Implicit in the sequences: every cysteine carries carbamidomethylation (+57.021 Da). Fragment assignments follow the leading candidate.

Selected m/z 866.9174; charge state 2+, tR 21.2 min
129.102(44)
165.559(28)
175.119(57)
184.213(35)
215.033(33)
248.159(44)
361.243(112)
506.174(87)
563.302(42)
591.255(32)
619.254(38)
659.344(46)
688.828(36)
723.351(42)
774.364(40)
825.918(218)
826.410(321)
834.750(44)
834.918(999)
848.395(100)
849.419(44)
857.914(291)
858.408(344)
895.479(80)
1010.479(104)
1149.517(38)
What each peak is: 175.119 = y1+, 659.344 = y7-CH4SO+, 688.828 = y13++, 723.351 = y7+, 834.918 = prec-CH4SO++, 857.914 = prec-H2O++, 858.408 = prec-NH3++, 895.479 = b8+, 1010.479 = b9+, 1149.517 = y11+
Call: QVEARPVDDASGSM(ox)VR (0.90)
Mods: oxidation on M14
Theoretical neutral mass: 1731.8210 Da
Precursor error: -0.4 ppm
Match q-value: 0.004
Precursor neutral mass: 1731.820 Da
Order taken from the database: Q1-E3, A4-R5, P6-D8, A10-V15

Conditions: The sample was taken from Nasonia vitripennis. Proteins were subjected to digestion with trypsin. These spectra were measured on Q Exactive HF.